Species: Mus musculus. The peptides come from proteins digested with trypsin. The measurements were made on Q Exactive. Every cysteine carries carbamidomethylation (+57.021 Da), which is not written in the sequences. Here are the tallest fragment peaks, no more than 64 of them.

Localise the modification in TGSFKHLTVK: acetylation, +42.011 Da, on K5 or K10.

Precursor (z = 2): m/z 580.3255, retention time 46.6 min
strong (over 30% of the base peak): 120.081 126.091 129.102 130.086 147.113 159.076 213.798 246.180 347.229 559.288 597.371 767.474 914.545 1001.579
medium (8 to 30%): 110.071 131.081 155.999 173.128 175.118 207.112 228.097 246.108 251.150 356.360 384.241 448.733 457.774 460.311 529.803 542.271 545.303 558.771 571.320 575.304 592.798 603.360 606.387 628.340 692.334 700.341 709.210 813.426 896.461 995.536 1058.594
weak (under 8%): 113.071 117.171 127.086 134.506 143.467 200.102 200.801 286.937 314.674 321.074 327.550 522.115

The modification must be on K5, not on K10, to fit y1 at 147.113, y3 at 347.229 and y5 at 597.371. The site is K5, and the peptide is written TGSFK[Acetyl]HLTVK.

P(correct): 99%
Assigned peaks:
- 110.07: immonium H
- 120.08: immonium F
- 126.09: immonium K(ac)-NH3
- 129.10: y1-H2O
- 130.09: y1-NH3
- 131.08: a2
- 147.11: y1
- 159.08: b2
- 228.10: b3-H2O
- 246.11: b3
- 246.18: y2
- 251.15: HL internal
- 347.23: y3
- 384.24: y6^2
- 448.73: b8-H2O^2
- 457.77: y7^2
- 460.31: y4
- 529.80: y9^2
- 542.27: SFK[Acetyl]H internal
- 571.32: precursor-H2O^2
- 597.37: y5
- 700.34: b6
- 767.47: y6
- 813.43: b7
- 896.46: b8-H2O
- 914.55: y7
- 995.54: b9-H2O
- 1001.58: y8
- 1058.59: y9